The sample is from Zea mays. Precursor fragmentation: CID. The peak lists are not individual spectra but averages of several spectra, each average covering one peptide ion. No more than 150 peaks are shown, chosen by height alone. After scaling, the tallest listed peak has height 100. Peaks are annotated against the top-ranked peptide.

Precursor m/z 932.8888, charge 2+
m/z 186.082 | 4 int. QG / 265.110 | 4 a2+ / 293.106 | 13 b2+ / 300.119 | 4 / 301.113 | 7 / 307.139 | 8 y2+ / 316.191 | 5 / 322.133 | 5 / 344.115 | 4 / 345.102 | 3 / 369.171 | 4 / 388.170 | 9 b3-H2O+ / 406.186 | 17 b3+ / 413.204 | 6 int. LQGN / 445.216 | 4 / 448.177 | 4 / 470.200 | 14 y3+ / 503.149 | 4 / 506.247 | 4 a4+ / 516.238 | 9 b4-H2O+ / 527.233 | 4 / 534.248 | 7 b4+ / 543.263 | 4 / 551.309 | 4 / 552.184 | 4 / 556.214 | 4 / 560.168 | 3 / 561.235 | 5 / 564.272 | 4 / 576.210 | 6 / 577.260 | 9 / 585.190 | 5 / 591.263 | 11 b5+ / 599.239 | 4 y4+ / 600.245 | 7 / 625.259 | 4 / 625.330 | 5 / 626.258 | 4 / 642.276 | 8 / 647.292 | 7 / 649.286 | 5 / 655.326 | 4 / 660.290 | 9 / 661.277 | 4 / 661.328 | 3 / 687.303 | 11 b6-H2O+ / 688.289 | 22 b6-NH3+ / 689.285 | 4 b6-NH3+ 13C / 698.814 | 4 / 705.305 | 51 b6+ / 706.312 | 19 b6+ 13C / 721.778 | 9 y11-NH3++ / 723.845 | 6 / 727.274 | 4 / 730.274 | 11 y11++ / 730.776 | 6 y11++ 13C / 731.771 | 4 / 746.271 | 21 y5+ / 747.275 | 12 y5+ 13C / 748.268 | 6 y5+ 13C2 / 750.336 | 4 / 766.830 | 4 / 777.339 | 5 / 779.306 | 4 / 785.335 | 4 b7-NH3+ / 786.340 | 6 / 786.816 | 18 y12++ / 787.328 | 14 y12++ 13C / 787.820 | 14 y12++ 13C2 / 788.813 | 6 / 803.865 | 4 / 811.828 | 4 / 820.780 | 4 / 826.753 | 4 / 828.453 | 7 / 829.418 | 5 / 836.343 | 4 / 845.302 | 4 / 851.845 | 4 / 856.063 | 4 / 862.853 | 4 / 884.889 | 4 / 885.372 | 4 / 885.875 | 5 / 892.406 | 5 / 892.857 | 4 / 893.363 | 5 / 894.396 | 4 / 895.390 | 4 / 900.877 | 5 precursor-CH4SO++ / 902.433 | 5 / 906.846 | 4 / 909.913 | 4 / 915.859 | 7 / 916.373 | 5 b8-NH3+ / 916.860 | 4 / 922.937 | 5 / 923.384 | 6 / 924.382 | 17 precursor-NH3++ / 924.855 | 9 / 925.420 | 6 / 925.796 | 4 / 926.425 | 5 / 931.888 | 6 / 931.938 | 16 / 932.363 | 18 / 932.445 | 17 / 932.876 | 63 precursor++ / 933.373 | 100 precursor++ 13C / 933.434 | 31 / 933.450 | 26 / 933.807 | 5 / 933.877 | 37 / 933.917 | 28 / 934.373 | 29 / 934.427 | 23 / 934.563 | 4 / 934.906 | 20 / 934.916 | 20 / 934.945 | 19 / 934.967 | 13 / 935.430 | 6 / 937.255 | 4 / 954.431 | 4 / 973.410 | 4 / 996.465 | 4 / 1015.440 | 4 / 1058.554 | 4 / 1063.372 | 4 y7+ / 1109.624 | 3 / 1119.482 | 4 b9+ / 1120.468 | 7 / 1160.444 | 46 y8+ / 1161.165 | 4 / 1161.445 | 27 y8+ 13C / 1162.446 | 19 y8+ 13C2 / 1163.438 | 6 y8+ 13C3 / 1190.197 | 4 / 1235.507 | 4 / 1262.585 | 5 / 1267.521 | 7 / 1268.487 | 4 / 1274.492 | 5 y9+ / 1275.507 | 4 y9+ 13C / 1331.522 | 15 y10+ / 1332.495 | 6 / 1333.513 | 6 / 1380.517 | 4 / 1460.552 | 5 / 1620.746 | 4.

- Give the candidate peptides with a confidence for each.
  EYLQGNPMWM[+15.9949]EYC[+57.0215]K, probability 0.95; else EYLQGNPM[+15.9949]WMEYC[+57.0215]K, probability 0.05
These differ only in where the modification sits.

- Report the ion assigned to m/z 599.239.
  The annotation at m/z 599.239 is y4+, which stands for the last 4 residues (EYCK), charge 1+.